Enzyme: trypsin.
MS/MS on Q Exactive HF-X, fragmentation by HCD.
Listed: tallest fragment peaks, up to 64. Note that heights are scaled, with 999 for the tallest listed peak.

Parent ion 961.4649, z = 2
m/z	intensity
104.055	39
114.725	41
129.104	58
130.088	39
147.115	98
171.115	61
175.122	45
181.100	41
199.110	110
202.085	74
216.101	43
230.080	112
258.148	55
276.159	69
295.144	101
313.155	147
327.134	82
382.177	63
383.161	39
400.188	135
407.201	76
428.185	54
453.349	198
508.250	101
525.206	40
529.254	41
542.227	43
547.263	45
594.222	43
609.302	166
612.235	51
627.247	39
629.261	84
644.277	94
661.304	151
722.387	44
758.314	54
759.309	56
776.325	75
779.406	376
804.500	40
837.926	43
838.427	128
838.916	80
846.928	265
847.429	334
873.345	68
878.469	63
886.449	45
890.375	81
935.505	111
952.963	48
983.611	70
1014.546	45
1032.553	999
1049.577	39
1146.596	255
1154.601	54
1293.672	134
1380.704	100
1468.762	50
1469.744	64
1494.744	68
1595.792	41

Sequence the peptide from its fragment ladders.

Neutral precursor mass: 1920.915 Da, from m/z 961.4649 at charge 2+.

The y series is read from the C-terminus and starts from water plus a proton (19.018):
y1 147.115: +128.097 = K
y2 276.159: +129.044 = E
y3 407.201: +131.042 = M
y4 508.250: +101.049 = T
y5 609.302: +101.052 = T
y6 722.387: +113.085 = L/I
y7 779.406: +57.019 = G
y8 878.469: +99.063 = V
y9 935.505: +57.036 = G
y10 1032.553: +97.048 = P
y11 1146.596: +114.043 = N
y12 1293.672: +147.076 = F
y13 1380.704: +87.032 = S
y14 1494.744: +114.040 = N
y15 1595.792: +101.048 = T
Subtract the last y ion from the whole peptide (MH+): 326.13 = maybe Y + Y

b ladder as read from the N-terminus, with a proton (1.007) as the base:
b2 230.080: +229.073 = maybe D + N; order not shown
b3 327.134: +97.054 = P
b4 428.185: +101.051 = T
b5 542.227: +114.042 = N
b6 629.261: +87.034 = S
b7 776.325: +147.064 = F
b8 890.375: +114.050 = N

These steps get as far as <229.073>PTNSFNPGVGLTTMEK, leaving the gaps open. Any L could be I.

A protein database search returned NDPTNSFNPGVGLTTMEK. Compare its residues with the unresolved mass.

ND weighs 229.070, for the gap of 229.073.
Peptide mass: 1920.889 Da (calculated).

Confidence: 99%
Fragment ions:
147.115  y1 +K
276.159  y2 +E
407.201  y3 +M
508.250  y4 +T
609.302  y5 +T
722.387  y6 +L
779.406  y7 +G
878.469  y8 +V
935.505  y9 +G
1032.553  y10 +P
1146.596  y11 +N
1293.672  y12 +F
1380.704  y13 +S
1494.744  y14 +N
1595.792  y15 +T
846.928  y16^2 +P
230.080  b2 +ND
327.134  b3 +P
428.185  b4 +T
542.227  b5 +N
629.261  b6 +S
776.325  b7 +F
890.375  b8 +N
129.104  y1-H2O
130.088  y1-NH3
258.148  y2-H2O
1014.546  y10-H2O
837.926  y16-H2O^2
525.206  b5-NH3
612.235  b6-NH3
758.314  b7-H2O
759.309  b7-NH3
873.345  b8-NH3
202.085  a2
400.188  a4
171.115  internal GL
181.100  internal PT-H2O
199.110  internal PT
216.101  internal TN
295.144  internal PTN-H2O
313.155  internal PTN
661.304  internal PTNSFN
104.055  imm(M)
847.429  y16^2 13C